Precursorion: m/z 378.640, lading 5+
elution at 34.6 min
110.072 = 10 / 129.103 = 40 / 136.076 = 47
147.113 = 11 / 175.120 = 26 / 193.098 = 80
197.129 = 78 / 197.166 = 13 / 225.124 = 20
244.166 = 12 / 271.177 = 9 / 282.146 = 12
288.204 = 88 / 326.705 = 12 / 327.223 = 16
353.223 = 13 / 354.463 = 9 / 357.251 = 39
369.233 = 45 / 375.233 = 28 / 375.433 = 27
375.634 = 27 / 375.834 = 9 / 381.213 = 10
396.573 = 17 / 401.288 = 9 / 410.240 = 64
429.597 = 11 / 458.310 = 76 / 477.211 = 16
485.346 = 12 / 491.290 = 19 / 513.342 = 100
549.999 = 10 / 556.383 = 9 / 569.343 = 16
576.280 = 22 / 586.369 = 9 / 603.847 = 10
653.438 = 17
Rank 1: KLSLKLNGGRHVQGILR (prob. 90%)
Mods: none
Intensity explained: 32%
Bond coverage: 7 of 16
Taxon: Homo sapiens
Peak annotations: 175.120: y1 | 288.204: y2 | 401.288: y3 | 458.310: y4 | 586.369: y5 | 603.847: y11++ | 549.999: y15+++ | 271.177: y2-NH3 | 569.343: y5-NH3 | 375.233: p-NH3^5 | 110.072: Imm-H | 375.433: p-NH3^5 iso1 | 375.634: p-NH3^5 iso2 | 375.834: p-NH3^5 iso3

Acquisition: Species sampled: Homo sapiens. The protease used was trypsin. For these spectra the fragmentation method was HCD.